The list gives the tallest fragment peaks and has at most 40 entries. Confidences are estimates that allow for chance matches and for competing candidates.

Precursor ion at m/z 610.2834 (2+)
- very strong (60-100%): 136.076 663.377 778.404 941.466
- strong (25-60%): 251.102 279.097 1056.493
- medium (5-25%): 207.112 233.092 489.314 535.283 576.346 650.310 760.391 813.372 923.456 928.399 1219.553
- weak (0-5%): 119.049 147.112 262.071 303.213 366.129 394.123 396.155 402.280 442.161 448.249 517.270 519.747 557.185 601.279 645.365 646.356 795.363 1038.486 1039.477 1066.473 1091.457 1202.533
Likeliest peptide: YDYDSSSVRK (confidence 0.99)
PTMs: none; Formula: C52H78N14O20; Error: +0.5 ppm; Measured neutral mass: 1218.552 Da; Order not fixed by the main ion series: none
Identified fragments: {"y1": 147.112, "y2": 303.213, "y3": 402.280, "y4": 489.314, "y5": 576.346, "y6": 663.377, "y7": 778.404, "y8": 941.466, "y9": 1056.493, "b2": 279.097, "b3": 442.161, "b4": 557.185, "y6-H2O": 645.365, "y6-NH3": 646.356, "y7-H2O": 760.391, "y8-H2O": 923.456, "y9-H2O": 1038.486, "y9-H2O 2+": 519.747, "a2": 251.102, "precursor-H2O 2+": 601.279, "precursor": 1219.553, "int(YDS)": 366.129, "int(DYD)": 394.123, "immonium Y": 136.076}

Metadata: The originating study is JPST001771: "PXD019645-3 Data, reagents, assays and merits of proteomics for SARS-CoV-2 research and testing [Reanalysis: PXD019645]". Sample details: material: cells. Digest: trypsin. The data come from Orbitrap Fusion Lumos.